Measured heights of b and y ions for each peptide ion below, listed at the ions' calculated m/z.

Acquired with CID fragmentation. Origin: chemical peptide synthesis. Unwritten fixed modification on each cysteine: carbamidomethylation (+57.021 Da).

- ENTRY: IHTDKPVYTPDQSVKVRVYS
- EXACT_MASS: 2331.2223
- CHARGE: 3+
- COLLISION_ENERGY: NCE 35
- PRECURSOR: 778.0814
mz         Int. %     label
--------------------------------
234.116    3          b4++
251.150    18         b2
269.113    1          y2
298.164    1          b5++
312.179    1          y5++
352.198    5          b3
368.182    1          y3
376.227    1          y6++
396.224    1          b7++
425.761    1          y7++
467.225    8          b4
469.277    3          y8++
477.756    1          b8++
524.283    29         y4
528.280    3          b9++
533.306    12         y9++
590.820    2          y10++
595.320    8          b5
623.351    18         y5
634.320    3          b11++
639.346    35         y11++
689.870    17         y12++
698.349    3          b12++
741.865    6          b13++
751.446    22         y6
771.402    1          y13++
791.399    5          b14++
791.441    5          b7
820.936    3          y14++
850.515    8          y7
855.446    3          b15++
869.462    92         y15++
904.981    6          b16++
933.510    54         y16++
937.547    12         y8
954.504    5          b8
983.031    4          b17++
991.023    27         y17++
1032.565   29         b18++
1041.547   100        y18++
1055.552   12         b9
1065.605   10         y9
1152.605   1          b10
1180.632   3          y10
1267.632   7          b11
1277.685   17         y11
1378.733   4          y12
1395.690   1          b12
1482.722   1          b13
1541.796   2          y13
1581.791   1          b14
1640.864   1          y14
1737.917   1          y15

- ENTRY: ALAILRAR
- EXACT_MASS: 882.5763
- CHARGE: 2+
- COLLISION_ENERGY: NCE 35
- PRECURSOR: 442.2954
mz         Int. %     label
--------------------------------
175.119    47         y1
185.128    83         b2
246.156    28         y2
256.166    76         b3
258.174    9          y4++
314.716    33         y5++
319.721    1          b6++
350.235    100        y6++
355.240    2          b7++
369.250    23         b4
402.257    19         y3
406.777    49         y7++
482.334    4          b5
515.341    55         y4
628.425    24         y5
638.435    43         b6
699.462    54         y6
709.472    57         b7
812.547    1          y7

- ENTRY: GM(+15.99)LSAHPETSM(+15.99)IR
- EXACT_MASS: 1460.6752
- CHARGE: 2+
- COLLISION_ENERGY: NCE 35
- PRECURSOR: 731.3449
mz         Int. %     label
--------------------------------
288.203    1          y2
307.142    1          b6++
318.148    1          b3
355.668    1          b7++
405.180    2          b4
420.189    1          b8++
425.210    3          y7++
435.238    1          y3
476.217    3          b5
493.740    10         y8++
514.229    2          b10++
522.270    3          y4
572.774    10         y10++
613.276    42         b6
623.318    8          y5
629.316    11         y11++
644.289    2          b12++
702.834    9          y12++
710.329    2          b7
752.361    4          y6
839.372    5          b8
849.413    100        y7
940.419    2          b9
986.472    22         y8
1027.451   1          b10
1057.510   7          y9
1144.542   9          y10
1174.487   1          b11
1257.626   2          y11
1287.571   5          b12
1404.661   1          y12

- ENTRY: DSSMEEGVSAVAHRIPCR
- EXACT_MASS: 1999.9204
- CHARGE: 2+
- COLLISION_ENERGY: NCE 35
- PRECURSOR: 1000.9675
mz         Int. %     label
--------------------------------
335.150    1          y2
421.139    1          b4
432.202    5          y3
540.298    1          y9++
545.286    3          y4
550.181    1          b5
583.814    1          y10++
633.348    1          y11++
650.777    1          b13++
661.859    18         y12++
679.224    1          b6
701.388    1          y5
726.380    11         y13++
736.245    1          b7
785.370    1          b15++
790.902    1          y14++
833.896    1          b16++
835.314    1          b8
838.446    1          y6
856.422    2          y15++
899.938    4          y16++
909.484    1          y7
913.912    3          b17++
943.454    100        y17++
993.383    6          b10
1008.552   1          y8
1079.589   1          y9
1092.451   1          b11
1163.489   1          b12
1166.621   1          y10
1265.690   1          y11
1300.547   1          b13
1322.711   1          y12
1451.754   1          y13
1456.649   2          b14
1569.733   3          b15
1580.796   1          y14
1666.785   1          b16
1711.837   1          y15
1798.869   1          y16
1826.816   1          b17

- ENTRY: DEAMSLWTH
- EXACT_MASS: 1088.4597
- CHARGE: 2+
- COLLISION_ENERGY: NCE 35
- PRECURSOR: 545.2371
mz         Int. %     label
--------------------------------
156.077    13         y1
245.077    56         b2
257.124    9          y2
278.648    1          y4++
316.114    62         b3
322.164    1          y5++
387.684    3          y6++
423.202    5          y7++
443.204    46         y3
447.154    36         b4
534.186    18         b5
556.288    25         y4
643.320    100        y5
647.271    18         b6
774.360    51         y6
833.350    8          b7
845.397    71         y7
934.398    11         b8
974.440    1          y8

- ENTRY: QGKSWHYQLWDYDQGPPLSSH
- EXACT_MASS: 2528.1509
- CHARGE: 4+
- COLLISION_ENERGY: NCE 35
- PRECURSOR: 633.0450
mz         Int. %     label
--------------------------------
186.087    1          b2
201.111    2          b4++
242.122    1          b6+++
243.109    5          y2
270.642    5          y5++
294.150    1          b5++
314.182    2          b3
319.169    100        y6++
330.141    12         y3
339.163    2          b8+++
347.680    40         y7++
362.680    1          b6++
376.858    3          b9+++
401.214    1          b4
411.709    25         y8++
438.884    1          b10+++
443.225    10         y4
444.212    3          b7++
469.222    12         y9++
477.226    4          b11+++
508.241    5          b8++
531.581    9          b12+++
540.278    84         y5
550.754    5          y10++
564.783    18         b9++
569.923    69         b13+++
587.294    6          b5
608.267    9          y11++
612.609    77         b14+++
637.330    7          y6
648.295    2          y16+++
663.967    17         b16+++
694.352    86         y7
696.318    11         b17+++
701.307    2          y12++
710.322    1          y17+++
715.336    29         b11++
724.353    4          b6
734.013    8          b18+++
739.333    1          y18+++
757.849    5          y13++
763.024    5          b19+++
782.031    2          y19+++
796.868    69         b12++
822.410    8          y8
854.381    76         b13++
887.416    1          b7
903.410    2          y15++
918.410    71         b14++
971.940    1          y16++
995.448    1          b16++
1015.474   1          b8
1064.979   1          y17++
1100.501   1          y10
1100.516   1          b18++
1108.495   1          y18++
1128.558   4          b9
1172.543   1          y19++
1314.638   1          b10
1429.665   1          b11
1707.755   1          b13